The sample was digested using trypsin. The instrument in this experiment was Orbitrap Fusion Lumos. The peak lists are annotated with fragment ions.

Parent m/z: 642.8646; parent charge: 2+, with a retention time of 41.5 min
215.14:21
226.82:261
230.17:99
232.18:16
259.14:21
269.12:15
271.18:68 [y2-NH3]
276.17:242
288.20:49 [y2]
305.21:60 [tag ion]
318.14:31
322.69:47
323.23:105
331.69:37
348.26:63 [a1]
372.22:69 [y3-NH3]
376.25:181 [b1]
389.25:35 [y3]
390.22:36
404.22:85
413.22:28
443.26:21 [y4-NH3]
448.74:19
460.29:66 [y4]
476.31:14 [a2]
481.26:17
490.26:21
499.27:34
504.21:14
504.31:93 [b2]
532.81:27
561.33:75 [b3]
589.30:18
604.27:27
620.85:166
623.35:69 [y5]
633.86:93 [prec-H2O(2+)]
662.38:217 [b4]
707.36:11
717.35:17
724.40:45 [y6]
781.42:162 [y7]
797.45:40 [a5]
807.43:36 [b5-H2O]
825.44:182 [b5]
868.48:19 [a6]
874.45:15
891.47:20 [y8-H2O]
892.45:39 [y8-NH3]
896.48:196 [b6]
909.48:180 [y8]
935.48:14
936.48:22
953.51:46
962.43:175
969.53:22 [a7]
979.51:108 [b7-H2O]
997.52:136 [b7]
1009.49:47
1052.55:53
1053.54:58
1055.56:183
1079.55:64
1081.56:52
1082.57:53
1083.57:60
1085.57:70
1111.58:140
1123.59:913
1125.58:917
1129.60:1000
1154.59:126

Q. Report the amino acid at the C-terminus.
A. Arginine, written R.

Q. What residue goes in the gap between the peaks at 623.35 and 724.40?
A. The gap is 101.05, which matches threonine (T), residue mass 101.05.

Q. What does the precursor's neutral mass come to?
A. M = (m/z − 1.00728) × 2 = 1283.715 Da.

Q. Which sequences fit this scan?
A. [TMTpro]-AQGTYATIR (99%)

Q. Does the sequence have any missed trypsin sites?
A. There are none.

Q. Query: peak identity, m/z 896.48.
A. Ion b6 is the peak at m/z 896.48: the first 6 residues (AQGTYA), charge 1+.

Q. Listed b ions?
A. b1, b2, b3, b4, b5, b6 and b7.

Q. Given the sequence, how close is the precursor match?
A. Calc. m/z 642.8652, error -0.9 ppm.